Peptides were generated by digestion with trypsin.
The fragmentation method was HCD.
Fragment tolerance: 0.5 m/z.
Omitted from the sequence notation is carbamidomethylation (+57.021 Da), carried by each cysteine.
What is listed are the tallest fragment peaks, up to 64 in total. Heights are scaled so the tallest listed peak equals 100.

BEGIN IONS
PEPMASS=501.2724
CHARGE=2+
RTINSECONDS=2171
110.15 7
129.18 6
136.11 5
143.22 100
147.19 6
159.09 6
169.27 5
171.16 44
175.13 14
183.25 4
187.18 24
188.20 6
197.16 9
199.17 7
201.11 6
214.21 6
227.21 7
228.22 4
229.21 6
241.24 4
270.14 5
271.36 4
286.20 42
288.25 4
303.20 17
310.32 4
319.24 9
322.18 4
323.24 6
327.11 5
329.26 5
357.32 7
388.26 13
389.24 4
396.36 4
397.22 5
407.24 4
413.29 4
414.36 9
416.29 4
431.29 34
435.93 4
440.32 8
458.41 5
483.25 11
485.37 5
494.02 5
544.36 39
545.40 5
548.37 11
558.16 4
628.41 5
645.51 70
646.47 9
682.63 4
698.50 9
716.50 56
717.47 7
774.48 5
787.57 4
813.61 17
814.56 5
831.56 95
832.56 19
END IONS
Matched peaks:
mz,ion
175.13,y1 +R
303.20,y2 +Q
431.29,y3 +Q
544.36,y4 +I
645.51,y5 +T
323.24,y5²⁺
716.50,y6 +A
831.56,y7 +D
416.29,y7²⁺
171.16,b2 +GL
286.20,b3 +D
357.32,b4 +A
458.41,b5 +T
413.29,y3-H2O
628.41,y5-NH3
698.50,y6-H2O
440.32,b5-H2O
143.22,a2
329.26,a4
545.40,y4 iso1
646.47,y5 iso1
717.47,y6 iso1
832.56,y7 iso1
Matches: {"GLDATIQQR": 0.99}
Modified residues: none | Formula: C41H72N14O15 | Monoisotopic mass: 1000.5302 Da | Bond coverage: 7 of 8 | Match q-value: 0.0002 | Source protein: Isocitrate dehydrogenase [NADP] (DR_1540, Q9RU54) | Protein positions: 390-398 | Organism: Deinococcus radiodurans | Measured neutral mass: 1000.530 Da